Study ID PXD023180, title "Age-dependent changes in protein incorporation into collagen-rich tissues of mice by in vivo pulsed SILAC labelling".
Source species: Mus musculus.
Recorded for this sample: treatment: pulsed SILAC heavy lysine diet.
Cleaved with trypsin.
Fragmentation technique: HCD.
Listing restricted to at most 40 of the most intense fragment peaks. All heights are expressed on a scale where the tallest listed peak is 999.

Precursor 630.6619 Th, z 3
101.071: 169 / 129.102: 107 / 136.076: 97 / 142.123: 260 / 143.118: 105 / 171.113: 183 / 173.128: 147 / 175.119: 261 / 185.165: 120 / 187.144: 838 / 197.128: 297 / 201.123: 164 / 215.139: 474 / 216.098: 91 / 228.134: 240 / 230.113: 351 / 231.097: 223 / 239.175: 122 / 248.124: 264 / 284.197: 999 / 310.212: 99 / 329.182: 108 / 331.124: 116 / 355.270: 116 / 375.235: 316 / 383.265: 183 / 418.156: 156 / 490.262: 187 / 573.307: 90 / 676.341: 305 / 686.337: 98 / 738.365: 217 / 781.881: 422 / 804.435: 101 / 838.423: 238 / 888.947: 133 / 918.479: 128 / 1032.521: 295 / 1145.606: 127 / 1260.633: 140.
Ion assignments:
ion	m/z
y1 +R	175.119
y3 +TV	375.235
y4 +D	490.262
y5 +W	676.341
y6 +K	804.435
y7 +N	918.479
y8 +N	1032.521
y9 +I	1145.606
y9 2+	573.307
y10 +D	1260.633
y12 2+ +SQ	738.365
y13 2+ +S	781.881
y14 2+ +L	838.423
y15 2+ +T	888.947
b2 +IT	215.139
y11-NH3 2+	686.337
b2-H2O	197.128
b3-H2O	310.212
a2	187.144
internal-LS-CO	173.128
internal-LS	201.123
internal-SQ	216.098
internal-IN	228.134
internal-SQD	331.124
internal-SSQD	418.156
Q immonium	101.071
Best hit: ITLSSQDINNKWDTVR - firm, 99%
Matched intensity: 64% | Bond coverage: 13 of 15 | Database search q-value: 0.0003 | Protein match: Alpha-actinin-3 (Actn3, O88990) | Residues: 606-621 | Protein's organism: Mus musculus | Cleavage: one end was not made by the enzyme